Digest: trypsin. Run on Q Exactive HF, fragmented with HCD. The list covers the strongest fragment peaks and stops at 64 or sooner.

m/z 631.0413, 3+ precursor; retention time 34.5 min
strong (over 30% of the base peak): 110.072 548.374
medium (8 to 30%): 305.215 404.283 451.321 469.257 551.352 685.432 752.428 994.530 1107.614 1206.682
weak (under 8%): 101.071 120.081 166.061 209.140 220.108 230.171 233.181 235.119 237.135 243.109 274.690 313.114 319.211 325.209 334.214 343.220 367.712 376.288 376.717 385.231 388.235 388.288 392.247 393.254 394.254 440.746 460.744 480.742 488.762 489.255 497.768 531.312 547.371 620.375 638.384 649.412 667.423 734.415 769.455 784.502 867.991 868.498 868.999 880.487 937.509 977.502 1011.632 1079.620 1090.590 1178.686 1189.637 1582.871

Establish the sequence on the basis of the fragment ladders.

Precursor: m/z 631.0413; charge: 3+; neutral mass: 1890.102 Da.

The y series goes from the C-terminus, and its starting value is water plus a proton (19.018):
y1 451.321: +432.303 = K(+304.21)
y2 548.374: +97.053 = P
y3 685.432: +137.058 = H
y4 784.502: +99.070 = V
y(n) 1011.632: +227.130 = a gap (could be A + R, or L/I + N, or Q + V, in either order)
From the end of the y ladder to the whole peptide (MH+): 879.48 = a gap (residues unknown)

b series from the N-terminal end, starting value H+ (1.007):
b1 404.283: +403.276 = V with the terminal +304.21
b2 551.352: +147.069 = F
b3 638.384: +87.032 = S
b4 752.428: +114.044 = N
b5 880.487: +128.059 = Q
b6 937.509: +57.022 = G
b7 994.530: +57.021 = G
b8 1107.614: +113.084 = L/I
b9 1206.682: +99.068 = V
Subtracting water and the last b ion from MH+: 666.42 = a gap (residues unknown)

Answer: the peptide is [TMTpro]-VFSNQGGLVHPK[TMTpro], with calculated mass 1890.097 Da. The mass differences alone cannot distinguish L from I.

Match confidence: 99%
Identified fragments: y1 +K[TMTpro] 451.321 | y2 +P 548.374 | y2++ 274.690 | y3 +H 685.432 | y3++ 343.220 | y4 +V 784.502 | y7 +GGL 1011.632 | b1 +[TMTpro]-V 404.283 | b2 +F 551.352 | b3 +S 638.384 | b4 +N 752.428 | b5 +Q 880.487 | b6 +G 937.509 | b7 +G 994.530 | b8 +L 1107.614 | b9 +V 1206.682 | y3-H2O 667.423 | b3-H2O 620.375 | b4-H2O 734.415 | b7-NH3 977.502 | b8-NH3 1090.590 | a1 376.288 | a8 1079.620 | a9 1178.686 | int(VH-CO) 209.140 | int(HP) 235.119 | int(VH) 237.135 | int(NQ) 243.109 | Imm-Q 101.071 | Imm-H 110.072 | Imm-F 120.081 | cleaved tag 305.215